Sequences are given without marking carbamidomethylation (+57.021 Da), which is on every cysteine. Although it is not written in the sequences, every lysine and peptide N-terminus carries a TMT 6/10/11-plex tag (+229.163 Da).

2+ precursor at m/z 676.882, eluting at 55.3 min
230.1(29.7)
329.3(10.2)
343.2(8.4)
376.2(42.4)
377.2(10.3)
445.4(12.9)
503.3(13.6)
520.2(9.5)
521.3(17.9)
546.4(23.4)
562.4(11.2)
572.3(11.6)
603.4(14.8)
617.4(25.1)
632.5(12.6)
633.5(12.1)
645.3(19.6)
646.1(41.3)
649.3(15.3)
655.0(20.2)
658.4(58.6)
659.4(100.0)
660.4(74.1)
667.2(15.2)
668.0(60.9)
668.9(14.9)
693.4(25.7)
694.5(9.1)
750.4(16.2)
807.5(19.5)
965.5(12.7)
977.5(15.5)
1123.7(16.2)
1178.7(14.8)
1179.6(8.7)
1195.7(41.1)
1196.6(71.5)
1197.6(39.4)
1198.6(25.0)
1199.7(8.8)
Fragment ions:
376.2	y(1) +K
693.4	y(4) +PGY
750.4	y(5) +G
807.5	y(6) +G
965.5	y(8) +GT
445.4	b(3) +GTG
546.4	b(4) +T
603.4	b(5) +G
977.5	b(9)
521.3	y(2)-H2O
668.0	p-H2O 2+
377.2	y(1) 13C
694.5	y(4) 13C
Possible sequences:
- GTGTGGPGYK (0.99)
PTMs: only the fixed ones
Backbone bonds with an ion: 6 of 9
Protein: Peptidyl-prolyl cis-trans isomerase (rot, P29820)
Observed mass: 1351.749 Da
Stretches of unproven order: G1-T2, P7-Y9

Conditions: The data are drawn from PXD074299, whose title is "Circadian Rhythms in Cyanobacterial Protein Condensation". Sample source (organism): Synechococcus elongatus PCC 7942 = FACHB-805. Experimental condition: strain: PCC 7942; time: dusk; extract: insoluble pellet fraction. Proteins were subjected to digestion with trypsin. Spectra from Orbitrap Fusion Lumos, fragmentation method CID. Fragment tolerance: 0.5 m/z.